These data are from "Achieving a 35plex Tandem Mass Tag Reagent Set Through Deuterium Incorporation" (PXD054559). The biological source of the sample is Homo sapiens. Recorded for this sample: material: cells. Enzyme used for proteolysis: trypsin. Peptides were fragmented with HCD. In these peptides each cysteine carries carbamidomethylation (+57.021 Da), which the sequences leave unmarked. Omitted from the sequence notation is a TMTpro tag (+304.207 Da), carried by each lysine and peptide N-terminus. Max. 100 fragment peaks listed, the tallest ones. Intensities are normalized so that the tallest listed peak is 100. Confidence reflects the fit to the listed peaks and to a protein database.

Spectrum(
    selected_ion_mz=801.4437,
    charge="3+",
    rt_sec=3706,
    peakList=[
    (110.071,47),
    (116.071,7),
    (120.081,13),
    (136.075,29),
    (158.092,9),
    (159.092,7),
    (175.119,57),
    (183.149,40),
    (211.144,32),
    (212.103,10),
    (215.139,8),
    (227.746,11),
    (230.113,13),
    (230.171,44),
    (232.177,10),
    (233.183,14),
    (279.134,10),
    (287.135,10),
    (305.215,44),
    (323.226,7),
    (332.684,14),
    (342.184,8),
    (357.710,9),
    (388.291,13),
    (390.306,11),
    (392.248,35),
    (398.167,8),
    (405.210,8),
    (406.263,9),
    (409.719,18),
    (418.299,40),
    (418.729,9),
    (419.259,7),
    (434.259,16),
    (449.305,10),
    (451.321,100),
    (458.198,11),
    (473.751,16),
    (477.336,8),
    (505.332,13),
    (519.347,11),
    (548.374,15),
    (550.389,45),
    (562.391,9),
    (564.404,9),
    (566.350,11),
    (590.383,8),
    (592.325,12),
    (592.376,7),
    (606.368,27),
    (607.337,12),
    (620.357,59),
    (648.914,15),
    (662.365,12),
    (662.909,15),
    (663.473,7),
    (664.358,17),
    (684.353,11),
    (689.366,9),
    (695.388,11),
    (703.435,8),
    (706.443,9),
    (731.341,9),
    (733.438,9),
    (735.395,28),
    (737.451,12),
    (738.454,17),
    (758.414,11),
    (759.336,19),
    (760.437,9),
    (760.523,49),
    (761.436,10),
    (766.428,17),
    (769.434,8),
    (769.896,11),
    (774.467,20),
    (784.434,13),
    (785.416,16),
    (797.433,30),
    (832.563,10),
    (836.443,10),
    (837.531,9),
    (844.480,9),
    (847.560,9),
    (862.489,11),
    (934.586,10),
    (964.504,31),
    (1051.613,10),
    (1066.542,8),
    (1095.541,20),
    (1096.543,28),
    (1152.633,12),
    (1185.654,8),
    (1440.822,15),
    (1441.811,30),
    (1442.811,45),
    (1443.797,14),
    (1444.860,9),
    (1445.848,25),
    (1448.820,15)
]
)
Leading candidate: SSQGATQMPLYSSPIVK
Estimated confidence: 0.99
Modifications: only the fixed ones
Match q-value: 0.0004
Protein match: Hormone-sensitive lipase (LIPE, Q05469)
Residues: 950-966
Precursor neutral mass: 2401.309 Da
Matched peaks: 451.321: y(1), 760.523: y(4), 550.389: y(2), 305.215: intact tag, 392.248: b(1), 964.504: b(7), 136.075: imm(Y), 735.395: b(5), 1095.541: b(8), 664.358: b(4), 230.113: GAT internal, 607.337: b(3), 934.586: y(6), 836.443: b(6), 212.103: GAT-H2O internal, 847.560: y(5), 342.184: MPL internal, 663.473: y(3)